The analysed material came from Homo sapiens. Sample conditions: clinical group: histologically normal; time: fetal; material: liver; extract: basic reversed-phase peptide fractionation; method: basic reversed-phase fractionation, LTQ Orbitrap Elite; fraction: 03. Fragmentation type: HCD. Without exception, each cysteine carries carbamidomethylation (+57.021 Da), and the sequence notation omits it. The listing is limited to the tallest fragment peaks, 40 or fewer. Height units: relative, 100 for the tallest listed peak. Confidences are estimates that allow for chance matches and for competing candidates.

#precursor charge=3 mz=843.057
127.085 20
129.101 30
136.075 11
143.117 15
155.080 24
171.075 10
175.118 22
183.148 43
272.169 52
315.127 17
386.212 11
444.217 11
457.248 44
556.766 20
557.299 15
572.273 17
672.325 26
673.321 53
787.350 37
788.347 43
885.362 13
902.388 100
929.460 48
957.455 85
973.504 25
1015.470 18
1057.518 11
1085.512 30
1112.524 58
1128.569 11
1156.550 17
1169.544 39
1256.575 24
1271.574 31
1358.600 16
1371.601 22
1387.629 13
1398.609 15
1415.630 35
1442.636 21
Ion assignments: 127.085 (int GP-CO), 155.080 (int GP), 175.118 (y1), 272.169 (y2), 315.127 (int QAD), 386.212 (y3), 444.217 (b4), 457.248 (y4), 556.766 (y10(2+)), 557.299 (b5), 572.273 (y5), 672.325 (b6), 673.321 (y6), 787.350 (b7), 788.347 (y7), 885.362 (y8-NH3), 902.388 (y8), 929.460 (a9), 957.455 (b9), 1015.470 (y9), 1057.518 (a10), 1085.512 (b10), 1112.524 (y10), 1156.550 (b11), 1169.544 (y11), 1256.575 (y12), 1271.574 (b12), 1358.600 (b13), 1371.601 (y13), 1387.629 (a14), 1398.609 (b14-NH3), 1415.630 (b14), 1442.636 (y14)
Hits:
#1 RGTELDDGIQADSGPINDTDANPR 99%
PTMs: none; Theoretical neutral mass: 2526.1583 Da; Cleavages seen: 19 of 23; Source protein: Caspase-7 (CASP7, P55210); Organism: Homo sapiens; Precursor neutral mass: 2526.149 Da; Order taken from the database: R1-E4, G8-I9